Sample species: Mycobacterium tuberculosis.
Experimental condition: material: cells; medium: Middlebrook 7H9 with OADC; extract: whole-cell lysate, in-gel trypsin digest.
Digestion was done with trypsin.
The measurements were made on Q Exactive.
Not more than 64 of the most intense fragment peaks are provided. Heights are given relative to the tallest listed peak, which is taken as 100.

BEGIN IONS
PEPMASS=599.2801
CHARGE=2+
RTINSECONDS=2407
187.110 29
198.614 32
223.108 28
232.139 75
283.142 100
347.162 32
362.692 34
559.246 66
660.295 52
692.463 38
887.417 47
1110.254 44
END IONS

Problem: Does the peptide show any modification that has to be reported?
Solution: No, nothing to report.

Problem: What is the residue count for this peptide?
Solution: Its length is 10 residues.

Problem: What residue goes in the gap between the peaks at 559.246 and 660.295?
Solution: Peak-to-peak difference 101.049; matches threonine (T), residue mass 101.048.

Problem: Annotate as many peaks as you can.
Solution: 232.14 y2, 347.16 y3, 559.25 y5, 660.30 y6, 887.42 y8, 283.14 a2

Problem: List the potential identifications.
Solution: FYNLTPDDGR
Match confidence: very strong, 99%
Could also be: none in contention

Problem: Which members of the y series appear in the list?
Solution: y2, y3, y5, y6 and y8.